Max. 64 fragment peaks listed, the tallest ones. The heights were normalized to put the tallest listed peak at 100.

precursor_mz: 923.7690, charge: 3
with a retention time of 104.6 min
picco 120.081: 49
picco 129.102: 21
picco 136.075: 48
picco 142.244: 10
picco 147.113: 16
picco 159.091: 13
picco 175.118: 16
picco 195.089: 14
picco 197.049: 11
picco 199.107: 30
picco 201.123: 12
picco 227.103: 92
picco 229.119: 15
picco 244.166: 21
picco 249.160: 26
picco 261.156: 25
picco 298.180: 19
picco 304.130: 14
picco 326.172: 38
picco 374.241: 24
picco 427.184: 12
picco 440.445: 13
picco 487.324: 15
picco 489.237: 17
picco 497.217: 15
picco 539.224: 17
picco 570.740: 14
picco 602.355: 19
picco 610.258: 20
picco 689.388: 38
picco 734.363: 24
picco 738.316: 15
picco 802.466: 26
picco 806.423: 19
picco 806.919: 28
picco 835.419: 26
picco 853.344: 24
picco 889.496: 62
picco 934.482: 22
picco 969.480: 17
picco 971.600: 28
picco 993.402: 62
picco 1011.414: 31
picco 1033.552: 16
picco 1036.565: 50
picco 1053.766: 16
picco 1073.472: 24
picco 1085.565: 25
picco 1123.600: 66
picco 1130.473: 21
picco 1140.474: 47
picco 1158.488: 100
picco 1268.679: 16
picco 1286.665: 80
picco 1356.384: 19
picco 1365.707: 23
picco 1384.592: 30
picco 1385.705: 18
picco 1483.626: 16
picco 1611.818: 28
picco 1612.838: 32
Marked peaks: y1 +K at 147.11, y2 +N at 261.16, y3 +L at 374.24, y4 +L at 487.32, y4^2+ at 244.17, y5 +D at 602.36, y6 +S at 689.39, y7 +L at 802.47, y8 +S at 889.50, y9 +F at 1036.57, y10 +S at 1123.60, y11 +Y at 1286.67, y14 +PEV at 1611.82, y14^2+ at 806.42, b2 +GH at 195.09, b5 +SEQ at 539.22, b6 +A at 610.26, b8 +GA at 738.32, b9 +D at 853.34, b11 +GT at 1011.41, b12 +F at 1158.49, b14 +PE at 1384.59, b15 +V at 1483.63, y1-H2O at 129.10, b11-H2O at 993.40, b12-H2O at 1140.47, b12-H2O^2+ at 570.74, internal PE-CO at 199.11, internal SL at 201.12, internal PE at 227.10, internal EV at 229.12, internal PEV at 326.17, internal PEVY at 489.24, immonium F at 120.08, immonium Y at 136.08, y14^2+ isotope at 806.92
Assignment: GHSEQAGADGTFPEVYSFSLSDLLNK - almost certain
Theoretical neutral mass: 2768.2930 Da; Mass error: -2.8 ppm; From protein: Transmembrane protein (TGME49_311210, S8EUS1); Neutral mass: 2768.285 Da; Residues whose order the peaks leave open: G1-H2, S3-Q5, G7-A8, G10-T11, P13-E14

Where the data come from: In terms of species, the sample is from Toxoplasma gondii ME49. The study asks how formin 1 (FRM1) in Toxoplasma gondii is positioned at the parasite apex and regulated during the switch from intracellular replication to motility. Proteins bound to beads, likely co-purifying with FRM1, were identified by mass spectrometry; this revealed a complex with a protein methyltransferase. Digest: trypsin. Measured on Orbitrap Eclipse.